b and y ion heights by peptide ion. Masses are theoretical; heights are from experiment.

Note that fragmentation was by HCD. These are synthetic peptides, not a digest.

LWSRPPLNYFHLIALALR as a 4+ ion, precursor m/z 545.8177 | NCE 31
```text
175.119 23.1 y1,
300.171 16.2 b2,
359.240 6.2 y3,
453.798 36.9 y8++,
472.324 13.6 y4,
543.361 62.6 y5,
564.303 6.5 b9++,
627.700 76.6 y16+++,
656.445 100.0 y6,
665.885 5.6 y11++,
689.727 67.2 y17+++,
706.367 22.5 b11++,
762.909 6.9 b12++,
769.529 63.3 y7,
819.480 10.6 y14++,
906.588 37.6 y8
```

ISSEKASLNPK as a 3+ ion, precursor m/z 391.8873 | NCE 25
```text
147.113 0.6 y1,
201.123 3.6 b2,
244.166 6.7 y2,
358.208 1.5 y3,
379.232 3.9 y7++,
443.753 2.2 y8++,
471.293 1.0 y4,
487.269 22.8 y9++,
530.785 100.0 y10++,
558.325 5.1 y5,
629.362 9.5 y6,
703.362 0.7 b7,
757.457 3.4 y7,
886.499 1.0 y8
```

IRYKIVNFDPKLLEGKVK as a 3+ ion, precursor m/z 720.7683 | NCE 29
```text
147.113 32.3 y1,
246.181 24.8 y2,
374.276 2.0 y3,
431.298 7.8 y4,
457.805 3.0 y8++,
506.332 100.0 y9++,
517.811 2.0 b8++,
560.340 7.4 y5,
561.351 2.3 b4,
575.324 34.0 b9++,
623.851 2.0 b10++,
673.424 10.0 y6,
674.435 4.7 b5,
687.898 3.8 b11++,
744.440 6.3 b12++,
773.503 2.6 b6,
786.508 19.4 y7,
800.982 4.0 b13++,
894.014 3.0 b15++,
914.603 3.8 y8,
958.062 8.8 b16++,
1007.596 6.6 b17++,
1011.656 13.3 y9,
1034.615 2.9 b8,
1126.683 2.5 y10,
1149.641 61.2 b9
```

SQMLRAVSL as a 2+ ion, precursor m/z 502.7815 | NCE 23
```text
132.102 14.3 y1,
216.098 66.4 b2,
219.134 71.1 y2,
308.665 0.7 b5++,
318.202 1.8 y3,
344.184 6.7 b6++,
347.138 11.0 b3,
389.239 1.0 y4,
393.718 9.2 b7++,
395.236 1.5 y7++,
437.234 13.6 b8++,
459.265 2.8 y8++,
460.222 1.7 b4,
545.341 11.5 y5,
616.324 5.2 b5,
658.425 27.1 y6,
687.361 13.1 b6,
786.429 79.5 b7,
789.465 100.0 y7,
873.461 18.7 b8
```

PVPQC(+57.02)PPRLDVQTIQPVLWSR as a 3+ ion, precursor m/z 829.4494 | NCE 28
```text
175.119 7.2 y1,
197.128 35.6 b2,
262.151 4.8 y2,
294.181 4.0 b3,
379.221 6.5 y6++,
448.230 6.5 y3,
561.314 7.8 y4,
582.270 5.6 b5,
694.361 12.4 b12++,
744.885 3.7 b13++,
757.436 68.5 y6,
865.456 4.6 b15++,
885.494 35.0 y7,
953.039 50.1 y16++,
998.578 4.6 y8,
1033.054 45.7 y17++,
1097.083 8.3 y18++,
1099.626 6.1 y9,
1145.610 100.0 y19++
```

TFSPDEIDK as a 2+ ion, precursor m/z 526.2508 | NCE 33
```text
147.113 29.0 y1,
249.123 56.6 b2,
262.140 9.2 y2,
336.155 9.7 b3,
358.677 21.3 y6++,
375.224 10.9 y3,
402.193 13.2 y7++,
504.266 11.5 y4,
619.293 11.3 y5,
716.346 50.2 y6,
803.378 100.0 y7,
950.447 4.8 y8
```

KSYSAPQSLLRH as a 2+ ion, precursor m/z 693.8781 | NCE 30
```text
156.077 69.2 y1,
216.134 8.2 b2,
312.178 6.3 y2,
379.198 5.7 b3,
425.262 5.5 y3,
425.748 10.8 y7++,
461.267 3.7 y8++,
466.230 4.4 b4,
504.783 3.0 y9++,
537.267 26.1 b5,
538.346 2.7 y4,
586.315 10.6 y10++,
616.343 14.2 b11++,
629.831 12.5 y11++,
753.437 4.7 y6,
762.378 1.8 b7,
850.489 100.0 y7,
921.526 19.3 y8,
962.494 2.3 b9,
1008.559 26.3 y9,
1075.578 1.9 b10,
1171.622 19.5 y10,
1231.679 6.9 b11,
1258.654 22.3 y11
```

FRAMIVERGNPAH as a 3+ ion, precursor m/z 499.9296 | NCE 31
```text
156.077 100.0 y1,
227.114 2.5 y2,
253.631 0.2 b4++,
304.177 2.3 b2,
310.173 0.2 b5++,
324.167 3.5 y3,
326.170 1.8 y6++,
359.707 0.2 b6++,
375.214 0.6 b3,
438.210 0.3 y4,
440.225 0.2 y8++,
496.767 0.4 y9++,
502.279 1.8 b8++,
506.254 2.3 b4,
530.790 1.1 b9++,
562.287 0.3 y10++,
587.811 27.0 b10++,
597.806 1.8 y11++,
619.338 2.9 b5,
636.338 5.8 b11++,
651.332 0.7 y6,
671.856 40.6 b12++,
718.407 1.4 b6,
780.375 0.3 y7,
847.449 1.1 b7,
879.443 0.2 y8
```

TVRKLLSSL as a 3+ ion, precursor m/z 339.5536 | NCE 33
```text
132.102 100.0 y1,
201.123 33.5 b2,
219.134 13.2 y2,
299.705 11.3 b5++,
357.224 50.0 b3,
399.763 8.5 b7++,
485.319 34.4 b4,
598.404 49.6 b5,
711.488 9.5 b6
```

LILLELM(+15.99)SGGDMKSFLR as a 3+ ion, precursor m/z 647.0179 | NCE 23
```text
175.119 1.8 y1,
227.175 33.5 b2,
340.259 13.3 b3,
391.223 1.4 y6++,
453.344 3.0 b4,
549.274 4.1 y10++,
582.386 2.1 b5,
622.792 7.2 y11++,
679.334 19.0 y12++,
743.855 36.1 y13++,
800.397 44.6 y14++,
842.506 1.4 b7,
856.939 100.0 y15++,
896.466 2.5 y7,
913.481 6.2 y16++,
1097.541 1.4 y10
```